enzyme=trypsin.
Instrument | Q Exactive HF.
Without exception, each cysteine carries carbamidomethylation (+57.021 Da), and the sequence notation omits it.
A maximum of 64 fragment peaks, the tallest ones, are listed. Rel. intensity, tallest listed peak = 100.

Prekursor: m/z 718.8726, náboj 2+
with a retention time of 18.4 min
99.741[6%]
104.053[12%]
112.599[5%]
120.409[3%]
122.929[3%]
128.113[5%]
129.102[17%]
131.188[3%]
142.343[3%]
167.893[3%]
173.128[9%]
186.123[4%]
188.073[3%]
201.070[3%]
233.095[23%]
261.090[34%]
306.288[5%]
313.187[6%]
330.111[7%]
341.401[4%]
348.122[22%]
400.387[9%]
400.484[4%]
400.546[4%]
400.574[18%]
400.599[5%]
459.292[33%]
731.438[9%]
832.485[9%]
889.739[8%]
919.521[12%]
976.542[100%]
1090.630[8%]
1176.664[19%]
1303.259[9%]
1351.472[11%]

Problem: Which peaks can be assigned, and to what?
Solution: 976.54 = y10, 261.09 = b2, 459.29 = y4, 233.10 = a2, 348.12 = b3, 1176.66 = y12, 129.10 = y1-18, 919.52 = y9, 104.05 = Imm-M, 731.44 = y7, 832.49 = y8, 330.11 = b3-18, 313.19 = int KPS, 186.12 = int GK

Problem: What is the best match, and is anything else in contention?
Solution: {"MESLGSTSGKPSKK": "99%"}

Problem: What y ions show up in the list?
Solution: y4, y7, y8, y9, y10 and y12.

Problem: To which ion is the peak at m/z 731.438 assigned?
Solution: m/z 731.438 is due to y7, that is, the last 7 residues (SGKPSKK), charge 1+.